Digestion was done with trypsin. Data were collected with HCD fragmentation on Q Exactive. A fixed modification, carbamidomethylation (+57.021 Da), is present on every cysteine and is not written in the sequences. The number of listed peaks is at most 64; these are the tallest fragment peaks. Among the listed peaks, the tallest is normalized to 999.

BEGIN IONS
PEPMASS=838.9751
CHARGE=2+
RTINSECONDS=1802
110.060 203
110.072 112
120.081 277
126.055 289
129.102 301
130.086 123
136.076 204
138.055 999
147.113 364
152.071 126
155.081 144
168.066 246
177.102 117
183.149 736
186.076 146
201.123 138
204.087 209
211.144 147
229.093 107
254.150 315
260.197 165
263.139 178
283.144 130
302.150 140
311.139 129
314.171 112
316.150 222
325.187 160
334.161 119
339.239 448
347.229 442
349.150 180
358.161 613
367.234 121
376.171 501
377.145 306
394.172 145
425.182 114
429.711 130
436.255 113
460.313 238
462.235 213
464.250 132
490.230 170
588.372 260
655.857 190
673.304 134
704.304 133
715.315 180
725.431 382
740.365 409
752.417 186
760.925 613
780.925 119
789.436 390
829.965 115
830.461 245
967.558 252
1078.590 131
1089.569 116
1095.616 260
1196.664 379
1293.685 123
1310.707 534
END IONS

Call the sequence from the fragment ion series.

The precursor at m/z 838.9751 with charge 2+ has a neutral mass of 1675.936 Da.

y series, read from the C-terminus, beginning at water plus a proton (19.018):
y1 147.113: +128.095 = K
y2 260.197: +113.084 = L/I
y3 347.229: +87.032 = S
y4 460.313: +113.084 = L/I
y5 588.372: +128.059 = Q
y6 725.431: +137.059 = H
y8 967.558: +242.127 = maybe E + L/I, or K + N; order not shown
y9 1095.616: +128.058 = Q
y10 1196.664: +101.048 = T
y11 1310.707: +114.043 = N
From: last y ion; to: whole peptide (MH+); difference: 366.24 = a stretch that the mass alone does not identify

b ions: N-terminus first, starting mass one proton (1.007):
b? 254.150: +253.143 = maybe P + R; order not shown
b? 367.234: +113.084 = L/I
b? 1089.569: +722.335 = a stretch that the mass alone does not identify

That gives [253.143 Da]LNTQ[242.127 Da]HQLSLK; these steps do not settle the rest. Leu and Ile weigh the same, so both are written L.

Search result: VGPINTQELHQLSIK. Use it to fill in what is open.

253.143: VGP, 253.143 by calculation
242.127: EL, 242.127 by calculation
Peptide mass: 1675.926 Da (calculated).

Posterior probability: 90%
Fragment annotation:
y1	147.113
y2	260.197
y3	347.229
y4	460.313
y5	588.372
y6	725.431
y8	967.558
y9	1095.616
y10	1196.664
y11	1310.707
y11++	655.857
y13++	760.925
y14++	789.436
b3	254.150
b4	367.234
b10	1089.569
y1-NH3	130.086
y9-NH3	1078.590
y11-NH3	1293.685
y13-NH3++	752.417
y14-NH3++	780.925
b5-NH3	464.250
a2	129.102
a4	339.239
p-H2O++	829.965
p-NH3++	830.461
internal-GP	155.081
internal-PI-CO	183.149
internal-LS	201.123
internal-PI	211.144
internal-PIN	325.187
imm H	110.072